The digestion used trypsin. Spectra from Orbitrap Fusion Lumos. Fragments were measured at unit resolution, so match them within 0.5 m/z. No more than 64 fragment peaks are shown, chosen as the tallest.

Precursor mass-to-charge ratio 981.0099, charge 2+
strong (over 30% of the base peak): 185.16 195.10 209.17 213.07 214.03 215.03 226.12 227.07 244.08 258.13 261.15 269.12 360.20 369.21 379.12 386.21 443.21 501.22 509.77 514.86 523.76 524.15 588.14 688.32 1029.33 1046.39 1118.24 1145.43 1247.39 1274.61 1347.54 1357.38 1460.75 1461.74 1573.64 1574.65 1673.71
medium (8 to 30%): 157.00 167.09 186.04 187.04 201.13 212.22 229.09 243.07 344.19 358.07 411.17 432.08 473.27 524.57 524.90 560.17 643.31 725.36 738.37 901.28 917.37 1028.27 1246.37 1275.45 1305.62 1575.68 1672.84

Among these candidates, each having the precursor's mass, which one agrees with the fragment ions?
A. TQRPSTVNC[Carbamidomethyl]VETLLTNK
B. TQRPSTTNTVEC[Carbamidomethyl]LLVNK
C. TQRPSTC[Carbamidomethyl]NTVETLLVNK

The answer is C. Matched b and y ions by option: 6 for A, 6 for B and 10 for C.

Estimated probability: 0.99
Interpreted peaks:
y2+: 261.15
y3+: 360.20
y4+: 473.27
b3+: 386.21
b9+: 1046.39
b9++: 523.76
b10+: 1145.43
b11+: 1274.61
b12++: 688.32
y2-H2O+: 243.07
b2-H2O+: 212.22
b2-NH3+: 213.07
b3-NH3+: 369.21
a3+: 358.07
a6+: 643.31
a8+: 917.37
a15+: 1672.84
b11+ isotope: 1275.45